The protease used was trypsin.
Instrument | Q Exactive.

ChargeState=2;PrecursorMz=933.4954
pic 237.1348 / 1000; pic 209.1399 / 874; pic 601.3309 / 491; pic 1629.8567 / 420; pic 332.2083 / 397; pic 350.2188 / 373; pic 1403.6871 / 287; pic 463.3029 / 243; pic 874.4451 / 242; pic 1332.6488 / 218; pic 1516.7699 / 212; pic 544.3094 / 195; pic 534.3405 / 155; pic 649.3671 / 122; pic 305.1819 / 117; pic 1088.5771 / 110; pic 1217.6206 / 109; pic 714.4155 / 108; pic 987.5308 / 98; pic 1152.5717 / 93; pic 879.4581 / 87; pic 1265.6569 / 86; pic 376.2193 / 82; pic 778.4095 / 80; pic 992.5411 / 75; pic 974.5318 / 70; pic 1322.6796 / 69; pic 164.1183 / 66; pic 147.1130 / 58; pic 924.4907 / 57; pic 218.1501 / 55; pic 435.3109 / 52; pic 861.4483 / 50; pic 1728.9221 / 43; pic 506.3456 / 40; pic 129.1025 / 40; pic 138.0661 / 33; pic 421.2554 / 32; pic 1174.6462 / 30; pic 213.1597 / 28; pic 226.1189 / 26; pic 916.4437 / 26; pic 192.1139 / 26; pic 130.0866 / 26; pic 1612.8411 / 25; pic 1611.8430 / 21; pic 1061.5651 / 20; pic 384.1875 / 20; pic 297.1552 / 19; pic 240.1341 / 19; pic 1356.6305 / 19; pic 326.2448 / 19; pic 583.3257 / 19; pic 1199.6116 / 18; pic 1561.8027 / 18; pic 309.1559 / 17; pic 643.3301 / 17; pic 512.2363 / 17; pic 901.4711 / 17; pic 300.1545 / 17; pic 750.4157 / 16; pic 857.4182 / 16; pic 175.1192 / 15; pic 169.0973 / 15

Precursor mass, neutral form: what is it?
It comes to 1864.976 Da, via (m/z − 1.00728) × 2.

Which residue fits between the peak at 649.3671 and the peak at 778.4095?
The two peaks differ by 129.0424; this matches glutamate (E), residue mass 129.0426.

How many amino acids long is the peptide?
It contains 18 residues.

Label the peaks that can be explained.
129.1025 = y1-H2O | 130.0866 = y1-NH3 | 147.1130 = y1 | 169.0973 = internal-PA | 209.1399 = a2 | 213.1597 = internal-VL | 218.1501 = y2 | 226.1189 = internal-GPA | 237.1348 = b2 | 240.1341 = internal-PAA | 297.1552 = internal-GPAA | 300.1545 = internal-LAD | 305.1819 = y3 | 326.2448 = internal-VLL | 332.2083 = b3-H2O | 350.2188 = b3 | 376.2193 = y4 | 435.3109 = a4 | 463.3029 = b4 | 506.3456 = a5 | 534.3405 = b5 | 544.3094 = y6 | 583.3257 = y7-H2O | 601.3309 = y7 | 649.3671 = b6 | 714.4155 = y8 | 750.4157 = a7 | 778.4095 = b7 | 857.4182 = y9-NH3 | 861.4483 = b8-H2O | 874.4451 = y9 | 879.4581 = b8 | 924.4907 = precursor-H2O^2 | 974.5318 = b9-H2O | 987.5308 = y10 | 992.5411 = b9 | 1088.5771 = y11 | 1152.5717 = b10 | 1199.6116 = y12-H2O | 1217.6206 = y12 | 1265.6569 = b11 | 1322.6796 = b12 | 1332.6488 = y13 | 1403.6871 = y14 | 1516.7699 = y15 | 1561.8027 = b15 | 1611.8430 = y16-H2O | 1612.8411 = y16-H2O isotope | 1629.8567 = y16 | 1728.9221 = y17

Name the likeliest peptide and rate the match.
HVLLADETIC(+57.02)IGPAASAK
Assignment confidence: confident
Alternatives: -